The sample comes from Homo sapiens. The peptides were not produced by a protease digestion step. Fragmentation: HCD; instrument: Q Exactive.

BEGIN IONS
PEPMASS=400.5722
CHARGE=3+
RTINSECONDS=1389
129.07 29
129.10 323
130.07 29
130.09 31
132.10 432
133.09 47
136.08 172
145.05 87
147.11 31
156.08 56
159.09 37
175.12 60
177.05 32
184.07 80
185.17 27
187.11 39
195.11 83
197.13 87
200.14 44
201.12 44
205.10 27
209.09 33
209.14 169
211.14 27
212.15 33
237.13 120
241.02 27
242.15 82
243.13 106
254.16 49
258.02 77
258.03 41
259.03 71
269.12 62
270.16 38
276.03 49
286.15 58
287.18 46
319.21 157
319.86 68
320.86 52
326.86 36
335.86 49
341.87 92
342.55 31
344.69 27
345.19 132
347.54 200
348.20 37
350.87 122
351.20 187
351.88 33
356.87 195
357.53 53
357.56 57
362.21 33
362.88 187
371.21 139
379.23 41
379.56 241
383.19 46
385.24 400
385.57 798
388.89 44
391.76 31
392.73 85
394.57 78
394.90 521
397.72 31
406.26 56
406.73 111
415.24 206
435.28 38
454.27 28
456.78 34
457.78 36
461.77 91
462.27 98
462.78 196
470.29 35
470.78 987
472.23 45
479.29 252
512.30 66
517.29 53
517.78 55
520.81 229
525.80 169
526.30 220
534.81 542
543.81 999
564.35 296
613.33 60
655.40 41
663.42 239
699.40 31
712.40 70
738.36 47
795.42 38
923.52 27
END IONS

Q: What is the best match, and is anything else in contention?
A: ERWLRAKQL
P(correct): 99%

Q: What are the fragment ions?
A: 132.10: y1; 159.09: imm(W); 242.15: y2-H2O; 243.13: y2-NH3; 269.12: b2-NH3; 286.15: b2; 362.21: b5-H2O²⁺; 371.21: b5²⁺; 394.57: precursor-H2O³⁺; 394.90: precursor-NH3³⁺; 397.72: b6-H2O²⁺; 406.73: b6²⁺; 457.78: y7²⁺; 461.77: b7-H2O²⁺; 462.27: b7-NH3²⁺; 470.78: b7²⁺; 472.23: b3; 525.80: b8-H2O²⁺; 526.30: b8-NH3²⁺; 534.81: b8²⁺; 795.42: b6-NH3; 923.52: b7-NH3

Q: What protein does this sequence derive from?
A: Mini-chromosome maintenance complex-binding protein (MCMBP, Q9BTE3), residues 615 to 623.

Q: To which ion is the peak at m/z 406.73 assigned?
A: Ion b6²⁺ is the peak at m/z 406.73: the first 6 residues (ERWLRA), charge 2+.